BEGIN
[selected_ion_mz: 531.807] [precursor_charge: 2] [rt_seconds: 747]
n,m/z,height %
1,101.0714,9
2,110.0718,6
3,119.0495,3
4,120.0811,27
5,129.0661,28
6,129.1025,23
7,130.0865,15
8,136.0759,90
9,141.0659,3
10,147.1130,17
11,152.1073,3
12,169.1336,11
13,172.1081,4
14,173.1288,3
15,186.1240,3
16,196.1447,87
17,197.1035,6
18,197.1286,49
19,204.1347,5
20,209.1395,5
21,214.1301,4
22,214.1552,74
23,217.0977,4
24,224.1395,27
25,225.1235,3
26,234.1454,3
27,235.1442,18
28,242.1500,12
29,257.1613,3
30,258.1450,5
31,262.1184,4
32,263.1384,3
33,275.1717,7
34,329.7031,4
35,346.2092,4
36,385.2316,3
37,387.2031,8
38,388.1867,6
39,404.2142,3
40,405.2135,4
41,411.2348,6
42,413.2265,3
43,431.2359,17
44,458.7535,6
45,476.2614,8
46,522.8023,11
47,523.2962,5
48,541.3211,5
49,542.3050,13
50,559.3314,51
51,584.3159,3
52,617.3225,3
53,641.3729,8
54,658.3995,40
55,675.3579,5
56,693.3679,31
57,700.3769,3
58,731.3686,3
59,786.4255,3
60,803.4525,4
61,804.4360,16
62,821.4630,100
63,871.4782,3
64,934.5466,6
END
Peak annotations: y1 147.1130; y2 275.1717; y3 346.2092; y5 559.3314; y6 658.3995; y6²⁺ 329.7031; y7 821.4630; y7²⁺ 411.2348; y8 934.5466; b2 242.1500; b3 405.2135; b8²⁺ 458.7535; y1-H2O 129.1025; y1-NH3 130.0865; y2-H2O 257.1613; y2-NH3 258.1450; y5-NH3 542.3050; y6-NH3 641.3729; y7-NH3 804.4360; b2-H2O 224.1395; b2-NH3 225.1235; b3-H2O 387.2031; b3-NH3 388.1867; b6-NH3 700.3769; a1 101.0714; a2 214.1552; precursor-H2O²⁺ 522.8023; precursor-NH3²⁺ 523.2962; int GR 214.1301; int YV-CO 235.1442; int YV 263.1384; int GRAQ 413.2265; int YVGR 476.2614; Y immonium 136.0759
Likeliest peptide: QIYVGRAQK
Conf.: firm
Alternative assignments: nothing close
Theoretical neutral mass: 1061.5982 Da
Matched intensity: 65%
Backbone bonds with an ion: 7 of 8
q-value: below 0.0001
Measured neutral mass: 1061.599 Da

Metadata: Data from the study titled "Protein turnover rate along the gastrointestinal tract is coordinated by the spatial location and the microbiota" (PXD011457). This one is from Mus musculus. Sample details: fraction: SAX fraction pH 11. Peptides were generated by digestion with trypsin. Ions fragmented via HCD.